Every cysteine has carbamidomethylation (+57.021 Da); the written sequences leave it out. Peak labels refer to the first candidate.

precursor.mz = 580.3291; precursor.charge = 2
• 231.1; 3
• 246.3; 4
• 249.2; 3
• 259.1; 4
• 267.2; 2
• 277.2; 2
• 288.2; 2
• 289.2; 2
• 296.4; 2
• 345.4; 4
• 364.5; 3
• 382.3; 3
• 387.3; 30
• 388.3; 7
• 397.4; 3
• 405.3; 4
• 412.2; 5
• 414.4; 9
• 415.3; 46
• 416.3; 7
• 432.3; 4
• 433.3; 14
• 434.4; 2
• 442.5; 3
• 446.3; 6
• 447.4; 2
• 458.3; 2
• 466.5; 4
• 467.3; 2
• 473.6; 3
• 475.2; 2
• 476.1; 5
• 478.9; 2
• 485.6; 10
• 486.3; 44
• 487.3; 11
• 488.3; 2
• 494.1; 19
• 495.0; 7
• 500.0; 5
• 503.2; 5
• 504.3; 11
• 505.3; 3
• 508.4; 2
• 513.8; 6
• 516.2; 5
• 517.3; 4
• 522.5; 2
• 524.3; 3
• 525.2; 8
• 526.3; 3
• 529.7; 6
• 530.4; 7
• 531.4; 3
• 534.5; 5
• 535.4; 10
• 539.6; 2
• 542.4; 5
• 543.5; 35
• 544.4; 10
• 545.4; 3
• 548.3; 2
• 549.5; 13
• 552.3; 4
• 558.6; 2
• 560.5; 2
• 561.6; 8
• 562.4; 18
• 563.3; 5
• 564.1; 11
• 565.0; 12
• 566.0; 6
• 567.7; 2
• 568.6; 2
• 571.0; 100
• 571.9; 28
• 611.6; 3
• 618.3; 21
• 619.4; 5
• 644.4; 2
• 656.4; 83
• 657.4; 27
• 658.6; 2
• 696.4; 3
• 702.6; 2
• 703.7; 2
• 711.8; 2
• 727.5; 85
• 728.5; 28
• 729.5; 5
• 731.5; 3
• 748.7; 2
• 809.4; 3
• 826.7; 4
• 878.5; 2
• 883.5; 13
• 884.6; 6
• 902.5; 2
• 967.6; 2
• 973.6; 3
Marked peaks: 246.3 = y2, 249.2 = a2, 259.1 = b2-18, 277.2 = b2, 345.4 = y3, 415.3 = b4-18, 433.3 = b4, 434.4 = b4 isotope, 446.3 = y4, 447.4 = y4 isotope, 486.3 = b5-18, 487.3 = b5-18 isotope, 504.3 = b5, 505.3 = b5 isotope, 542.4 = y5-17, 571.0 = parent-18^2+, 656.4 = y6, 657.4 = y6 isotope, 696.4 = b7-18, 727.5 = y7, 728.5 = y7 isotope, 883.5 = y9, 884.6 = y9 isotope, 967.6 = b10-18
Likeliest peptide: Q(deam)FGVAPLTVAR, confident, 98%
Modifications: deamidation on Q1; Formula: C53H86N14O15; Calculated mass: 1158.6397 Da; Mass error: +3.4 ppm; Matched intensity: 53%; Stretches of unproven order: Q1-F2, G3-V4, P6-L7, A10-R11

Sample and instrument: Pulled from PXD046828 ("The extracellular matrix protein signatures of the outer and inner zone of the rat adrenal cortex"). Organism: Rattus norvegicus. Decellularized ECM pellets solubilized in sodium deoxycholate, reduced, alkylated, trypsin digested, C18 desalted; EASY-nLC Reprosil C18-AQ 80 min gradient, LTQ-Orbitrap Velos positive DDA, CID top 21, label-free LFQ. Sample conditions: strain: Sprague-Dawley; extract: decellularized extracellular matrix; sex: female. Protease: trypsin. Acquired on LTQ Orbitrap Velos with CID. Fragment tolerance: 0.5 m/z.